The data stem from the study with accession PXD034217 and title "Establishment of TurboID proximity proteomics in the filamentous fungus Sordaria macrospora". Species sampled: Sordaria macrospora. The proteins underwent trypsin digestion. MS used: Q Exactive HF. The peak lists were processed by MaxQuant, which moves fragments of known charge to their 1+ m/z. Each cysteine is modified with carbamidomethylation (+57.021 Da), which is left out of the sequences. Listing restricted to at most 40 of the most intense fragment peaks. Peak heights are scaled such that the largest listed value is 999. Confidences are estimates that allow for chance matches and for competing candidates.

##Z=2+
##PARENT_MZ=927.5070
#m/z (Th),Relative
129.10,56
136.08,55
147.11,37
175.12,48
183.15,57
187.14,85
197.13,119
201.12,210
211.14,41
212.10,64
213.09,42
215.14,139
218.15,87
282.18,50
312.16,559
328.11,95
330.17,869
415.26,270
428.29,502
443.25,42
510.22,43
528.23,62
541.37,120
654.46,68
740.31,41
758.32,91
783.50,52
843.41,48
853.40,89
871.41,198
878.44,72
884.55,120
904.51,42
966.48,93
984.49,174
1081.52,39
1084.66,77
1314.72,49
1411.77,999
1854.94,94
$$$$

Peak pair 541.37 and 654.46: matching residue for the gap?
The gap is 113.09, which matches leucine or isoleucine (L/I), residue mass 113.08.

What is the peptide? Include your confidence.
LTDIPDDSLTELLPIAK [99%]

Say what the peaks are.
129.10 = y1-H2O+ | 147.11 = y1+ | 183.15 = internal IP-CO | 187.14 = a2+ | 197.13 = b2-H2O+ | 201.12 = y2-NH3+ | 211.14 = internal IP | 213.09 = internal PD | 215.14 = b2+ | 218.15 = y2+ | 282.18 = internal PIA | 312.16 = b3-H2O+ | 328.11 = internal PDD | 330.17 = b3+ | 415.26 = a4+ | 428.29 = y4+ | 443.25 = b4+ | 528.23 = internal PDDSL | 541.37 = y5+ | 654.46 = y6+ | 783.50 = y7+ | 884.55 = y8+ | 1084.66 = y10+ | 1314.72 = y12+ | 1411.77 = y13+

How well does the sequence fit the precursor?
The computed m/z is 927.5090; the error is therefore -2.1 ppm.

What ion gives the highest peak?
At m/z 1411.77 the ion is y13+, which denotes the last 13 residues (PDDSLTELLPIAK), charge 1+.

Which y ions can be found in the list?
y1, y2, y4, y5, y6, y7, y8, y10, y12 and y13.